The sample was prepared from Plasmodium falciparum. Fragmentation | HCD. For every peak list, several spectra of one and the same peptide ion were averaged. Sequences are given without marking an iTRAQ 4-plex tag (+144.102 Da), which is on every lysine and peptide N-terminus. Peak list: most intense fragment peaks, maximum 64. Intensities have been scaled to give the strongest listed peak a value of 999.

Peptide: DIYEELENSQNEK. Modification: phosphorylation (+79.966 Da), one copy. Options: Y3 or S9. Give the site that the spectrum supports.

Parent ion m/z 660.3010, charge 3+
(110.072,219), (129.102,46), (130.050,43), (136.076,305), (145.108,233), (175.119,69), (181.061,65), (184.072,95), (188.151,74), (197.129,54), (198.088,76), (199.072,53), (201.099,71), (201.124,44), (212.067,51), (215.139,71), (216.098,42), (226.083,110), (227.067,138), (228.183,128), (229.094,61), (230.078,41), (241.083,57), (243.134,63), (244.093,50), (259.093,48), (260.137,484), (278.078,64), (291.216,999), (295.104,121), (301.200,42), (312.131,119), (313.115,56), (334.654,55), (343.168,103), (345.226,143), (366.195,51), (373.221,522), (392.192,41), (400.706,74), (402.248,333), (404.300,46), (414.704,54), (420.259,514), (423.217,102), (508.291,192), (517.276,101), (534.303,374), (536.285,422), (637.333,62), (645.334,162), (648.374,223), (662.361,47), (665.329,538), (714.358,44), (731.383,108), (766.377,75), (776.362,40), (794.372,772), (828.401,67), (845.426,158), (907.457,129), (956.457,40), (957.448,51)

With the modification on S9 there is a fit to b3+ at 536.285, b4+ at 665.329 and b5+ at 794.372; with it on Y3 there is not. The modification lies on S9, hence DIYEELENS(ph)QNEK.

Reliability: 99%
Assignments: imm(Y) at 136.076; whole tag at 145.108; EL-CO internal at 215.139; EN-CO internal at 216.098; EN-H2O internal at 226.083; EE-H2O internal at 241.083; EL internal at 243.134; EN internal at 244.093; EE internal at 259.093; b1+ at 260.137; y1+ at 291.216; a2+ at 345.226; y5-H3PO4++ at 366.195; b2+ at 373.221; y2-H2O+ at 402.248; y2+ at 420.259; y6-H3PO4++ at 423.217; a3+ at 508.291; y3-NH3+ at 517.276; y3+ at 534.303; b3+ at 536.285; a4+ at 637.333; y4-NH3+ at 645.334; y4+ at 662.361; b4+ at 665.329; y5-H3PO4+ at 731.383; a5+ at 766.377; b5-H2O+ at 776.362; b5+ at 794.372; y6-H3PO4+ at 845.426; b6+ at 907.457